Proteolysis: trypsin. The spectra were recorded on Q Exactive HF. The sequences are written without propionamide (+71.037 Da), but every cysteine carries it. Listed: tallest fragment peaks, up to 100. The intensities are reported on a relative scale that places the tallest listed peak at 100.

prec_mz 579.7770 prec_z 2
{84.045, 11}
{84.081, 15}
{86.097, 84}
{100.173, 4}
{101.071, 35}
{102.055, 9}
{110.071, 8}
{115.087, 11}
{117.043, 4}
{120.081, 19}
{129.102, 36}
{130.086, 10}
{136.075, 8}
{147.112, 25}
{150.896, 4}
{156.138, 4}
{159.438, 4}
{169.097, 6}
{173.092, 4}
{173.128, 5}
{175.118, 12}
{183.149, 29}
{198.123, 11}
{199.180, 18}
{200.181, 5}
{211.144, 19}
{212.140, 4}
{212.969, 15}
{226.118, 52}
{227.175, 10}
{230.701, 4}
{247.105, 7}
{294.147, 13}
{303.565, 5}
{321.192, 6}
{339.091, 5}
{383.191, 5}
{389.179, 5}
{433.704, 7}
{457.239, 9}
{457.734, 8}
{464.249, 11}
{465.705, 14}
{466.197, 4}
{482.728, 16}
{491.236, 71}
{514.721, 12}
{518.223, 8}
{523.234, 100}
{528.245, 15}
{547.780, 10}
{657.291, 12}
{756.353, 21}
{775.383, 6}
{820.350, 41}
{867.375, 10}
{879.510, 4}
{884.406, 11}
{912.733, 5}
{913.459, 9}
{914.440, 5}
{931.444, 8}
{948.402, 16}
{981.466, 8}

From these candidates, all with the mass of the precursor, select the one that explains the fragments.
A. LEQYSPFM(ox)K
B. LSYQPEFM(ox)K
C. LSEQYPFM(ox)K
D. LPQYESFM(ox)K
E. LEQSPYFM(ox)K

D: LPQYESFM(ox)K. Matches (b and y ions) = 3 for A, 3 for B, 3 for C, 8 for D and 3 for E.

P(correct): 99%
Assigned peaks:
y1 147.112
y2 294.147
y4 528.245
y5 657.291
y6 820.350
y7 948.402
y8++ 523.234
b2 211.144
y1-H2O 129.102
y1-NH3 130.086
y4-CH4SO 464.249
y6-CH4SO 756.353
y7-CH4SO 884.406
y7-H2O++ 465.705
y7-NH3++ 466.197
y8-CH4SO 981.466
y8-CH4SO++ 491.236
y8-NH3++ 514.721
b3-H2O 321.192
a2 183.149
precursor-CH4SO++ 547.780
internal PQ-CO 198.123
internal PQ 226.118
internal PQY 389.179
internal PQYE 518.223
immonium E-H2O 84.045
immonium K-NH3 84.081
immonium L/I 86.097
immonium Q 101.071
immonium E 102.055
immonium F 120.081
immonium Y 136.075